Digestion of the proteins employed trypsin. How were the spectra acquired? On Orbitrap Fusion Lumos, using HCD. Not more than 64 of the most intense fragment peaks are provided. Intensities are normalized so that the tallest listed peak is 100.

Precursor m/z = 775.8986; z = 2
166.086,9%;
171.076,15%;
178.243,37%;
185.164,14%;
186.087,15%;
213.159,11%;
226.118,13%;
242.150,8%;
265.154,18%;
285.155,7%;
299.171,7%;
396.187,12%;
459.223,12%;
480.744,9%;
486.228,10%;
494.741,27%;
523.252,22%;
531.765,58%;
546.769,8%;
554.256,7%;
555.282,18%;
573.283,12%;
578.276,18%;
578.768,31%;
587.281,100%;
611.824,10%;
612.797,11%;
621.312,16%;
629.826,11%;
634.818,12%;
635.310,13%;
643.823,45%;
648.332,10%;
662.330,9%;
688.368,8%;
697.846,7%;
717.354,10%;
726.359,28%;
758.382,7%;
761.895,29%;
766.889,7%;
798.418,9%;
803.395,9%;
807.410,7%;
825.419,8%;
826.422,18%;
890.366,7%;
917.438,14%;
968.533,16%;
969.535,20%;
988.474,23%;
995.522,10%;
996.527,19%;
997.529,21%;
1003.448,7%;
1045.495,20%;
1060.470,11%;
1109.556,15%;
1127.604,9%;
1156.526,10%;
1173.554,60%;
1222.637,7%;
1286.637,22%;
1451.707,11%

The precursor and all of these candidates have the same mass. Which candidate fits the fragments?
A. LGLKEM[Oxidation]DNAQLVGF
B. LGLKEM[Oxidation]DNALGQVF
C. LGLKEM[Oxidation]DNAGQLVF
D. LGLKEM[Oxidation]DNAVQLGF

(C)
Count the b and y ions that match: 7 for A, 10 for B, 14 for C and 7 for D.

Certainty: 99%
Peak identities:
mz,ion
166.086,y1
265.154,y2
688.368,b6
803.395,b7
917.438,b8
459.223,b8^2
988.474,b9
494.741,b9^2
1045.495,b10
523.252,b10^2
1173.554,b11
587.281,b11^2
1286.637,b12
643.823,b12^2
486.228,b9-NH3^2
1109.556,b11-CH4SO
1156.526,b11-NH3
578.276,b11-H2O^2
578.768,b11-NH3^2
1222.637,b12-CH4SO
634.818,b12-H2O^2
635.310,b12-NH3^2
766.889,prec-H2O^2
185.164,internal-LV-CO
186.087,internal-NA
213.159,internal-LV
242.150,internal-QL
299.171,internal-GQL